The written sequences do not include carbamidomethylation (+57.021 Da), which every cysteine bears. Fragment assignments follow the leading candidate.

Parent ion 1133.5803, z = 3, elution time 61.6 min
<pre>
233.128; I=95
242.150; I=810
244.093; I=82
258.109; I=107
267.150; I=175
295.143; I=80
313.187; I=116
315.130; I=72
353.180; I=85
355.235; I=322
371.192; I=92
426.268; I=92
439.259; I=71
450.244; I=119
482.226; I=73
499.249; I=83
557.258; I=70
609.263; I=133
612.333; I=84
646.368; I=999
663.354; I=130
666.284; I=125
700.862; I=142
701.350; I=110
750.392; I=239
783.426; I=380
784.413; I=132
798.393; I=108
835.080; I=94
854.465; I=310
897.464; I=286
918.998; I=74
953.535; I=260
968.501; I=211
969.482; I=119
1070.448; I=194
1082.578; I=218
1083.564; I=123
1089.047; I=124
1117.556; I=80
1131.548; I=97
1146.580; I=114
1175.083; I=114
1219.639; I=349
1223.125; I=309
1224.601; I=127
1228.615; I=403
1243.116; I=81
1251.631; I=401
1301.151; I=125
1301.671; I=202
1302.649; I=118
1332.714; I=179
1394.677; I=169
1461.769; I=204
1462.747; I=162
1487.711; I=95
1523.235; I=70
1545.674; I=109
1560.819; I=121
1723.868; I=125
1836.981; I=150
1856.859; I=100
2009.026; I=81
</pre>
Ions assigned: 242.150: b2, 244.093: internal-GEG, 258.109: internal-AGE, 313.187: internal-QLA, 315.130: internal-AGEG, 355.235: b3, 371.192: internal-LAGE, 426.268: b4, 450.244: y3, 612.333: b6, 646.368: y5, 783.426: y6, 798.393: b8, 854.465: y7, 897.464: b9, 918.998: y15(2+), 953.535: y8, 1082.578: y9, 1089.047: y19(2+), 1117.556: y20(2+), 1219.639: y10, 1223.125: y23(2+), 1243.116: y24-NH3(2+), 1251.631: y24(2+), 1301.151: y25(2+), 1301.671: b15-H2O, 1302.649: b15-NH3, 1332.714: y11, 1461.769: y12, 1560.819: y13, 1723.868: y14, 1836.981: y15, 2009.026: y17
Potential peptides: {"IQLAGEGEVGPGGGPAGDLYVEIHEVAHPVFQR": "very high"}
Mods: none
Chemical formula: C152H232N42O47
Calculated monoisotopic mass: 3397.7055 Da
Precursor mass error: +4.0 ppm
Share of listed intensity explained: 64%
Cleavages seen: 22 of 32
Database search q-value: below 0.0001
Residues whose order the peaks leave open: I1-Q2, G5-E6, G7-E8, P11-G13, P15-A16, G17-D18, P29-V30, F31-R33

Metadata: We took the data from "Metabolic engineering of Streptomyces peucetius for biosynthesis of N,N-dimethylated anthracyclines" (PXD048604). The sample was taken from Streptomyces peucetius subsp. caesius. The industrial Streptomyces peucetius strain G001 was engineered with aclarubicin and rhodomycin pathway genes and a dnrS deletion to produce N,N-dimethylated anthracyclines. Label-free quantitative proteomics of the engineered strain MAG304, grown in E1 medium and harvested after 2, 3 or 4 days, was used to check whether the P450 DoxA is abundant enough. Proteolysis: trypsin. Recorded with HCD fragmentation (instrument: Q Exactive HF).